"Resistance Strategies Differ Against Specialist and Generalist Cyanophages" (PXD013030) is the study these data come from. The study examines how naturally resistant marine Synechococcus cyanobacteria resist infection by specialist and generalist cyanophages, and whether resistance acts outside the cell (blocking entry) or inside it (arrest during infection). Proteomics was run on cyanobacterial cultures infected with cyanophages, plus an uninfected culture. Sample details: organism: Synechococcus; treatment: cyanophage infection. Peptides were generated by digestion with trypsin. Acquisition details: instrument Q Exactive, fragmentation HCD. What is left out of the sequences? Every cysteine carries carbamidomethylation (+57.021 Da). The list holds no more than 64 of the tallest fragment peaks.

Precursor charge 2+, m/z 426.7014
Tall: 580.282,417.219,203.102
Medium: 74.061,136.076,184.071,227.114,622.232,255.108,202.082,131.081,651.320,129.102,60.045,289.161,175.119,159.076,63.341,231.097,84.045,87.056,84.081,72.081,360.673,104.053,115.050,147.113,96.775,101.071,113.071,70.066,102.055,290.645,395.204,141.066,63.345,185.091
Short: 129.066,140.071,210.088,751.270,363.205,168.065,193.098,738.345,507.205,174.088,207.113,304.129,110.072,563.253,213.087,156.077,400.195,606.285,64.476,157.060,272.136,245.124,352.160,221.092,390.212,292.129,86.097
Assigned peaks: 580.282 = y4; 417.219 = y3; 136.076 = Imm-Y; 184.071 = b3-H2O; 255.108 = b4-H2O; 202.082 = b3; 131.081 = SA-CO internal; 651.320 = y5; 60.045 = Imm-S; 289.161 = y2; 175.119 = y1; 159.076 = SA internal; 84.045 = Imm-Q-NH3; 87.056 = a2; 360.673 = y6-H2O++; 115.050 = b2; 101.071 = Imm-Q; 290.645 = y4++; 141.066 = SA-H2O internal; 738.345 = y6; 174.088 = a3; 563.253 = y4-NH3; 400.195 = y3-NH3; 272.136 = y2-NH3; 292.129 = YQ internal
What it could be:
  GGSAYQNR - confident, 99%
Calculated mass: 851.3886 Da
Explained intensity: 53%
Bonds covered: 6 of 7
Order taken from the database: none